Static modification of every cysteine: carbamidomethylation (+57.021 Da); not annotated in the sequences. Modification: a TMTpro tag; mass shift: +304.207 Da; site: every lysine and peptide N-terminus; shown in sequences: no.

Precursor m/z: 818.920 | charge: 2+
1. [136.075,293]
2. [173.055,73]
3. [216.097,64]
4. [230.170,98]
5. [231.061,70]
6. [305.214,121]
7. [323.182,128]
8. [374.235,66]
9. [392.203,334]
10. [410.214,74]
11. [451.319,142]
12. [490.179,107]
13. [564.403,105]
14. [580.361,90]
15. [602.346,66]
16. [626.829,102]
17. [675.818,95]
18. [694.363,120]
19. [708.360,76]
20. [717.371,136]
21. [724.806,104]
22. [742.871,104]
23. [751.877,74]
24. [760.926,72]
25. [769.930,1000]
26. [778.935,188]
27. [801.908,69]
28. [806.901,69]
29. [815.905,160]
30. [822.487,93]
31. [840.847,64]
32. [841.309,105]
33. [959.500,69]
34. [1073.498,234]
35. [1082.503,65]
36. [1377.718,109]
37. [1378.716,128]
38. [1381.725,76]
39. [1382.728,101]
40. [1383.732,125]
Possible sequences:
* S[+79.9663]IDDLEEK	almost certain
Calculated mass: 1635.8254 Da | Residues the ladder does not order: S1-D4, L5-E6
Peak annotations: 769.930 = precursor-H3PO4++, 451.319 = y1, 717.371 = b4-H3PO4, 305.214 = whole tag, 822.487 = y4, 580.361 = y2, 959.500 = b6-H3PO4, 602.346 = b3-H3PO4

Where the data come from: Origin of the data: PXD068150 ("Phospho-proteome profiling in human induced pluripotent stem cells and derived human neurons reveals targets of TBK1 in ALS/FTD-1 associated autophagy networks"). Sample species: Homo sapiens. Sample details: method: TMTpro 18-plex, Orbitrap HCD MS2. The digest was prepared with trypsin. The data were collected using HCD fragmentation.